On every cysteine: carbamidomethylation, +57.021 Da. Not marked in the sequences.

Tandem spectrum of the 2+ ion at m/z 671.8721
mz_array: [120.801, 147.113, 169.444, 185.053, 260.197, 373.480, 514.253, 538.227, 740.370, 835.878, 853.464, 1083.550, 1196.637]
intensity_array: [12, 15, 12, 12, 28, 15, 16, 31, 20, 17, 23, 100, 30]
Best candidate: RYFSSVITELK
Conf.: fairly confident
Modifications: none | Calculated mass: 1341.7293 Da | Precursor mass error: +0.3 ppm | Bond coverage: 4 of 10 | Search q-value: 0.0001 | Protein match: Protein translocase subunit SecE (secE, A0A0D8FXI9) | Position in protein: 39-49
Explained peaks: 147.113 y1, 260.197 y2, 740.370 b6, 853.464 b7, 1083.550 b9, 1196.637 b10

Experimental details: The origin of the sample is Ferrimicrobium acidiphilum DSM 19497. Experimental condition: strain: DSM 19497; material: cells. Digest: trypsin. MS/MS on Orbitrap Fusion, fragmentation by HCD.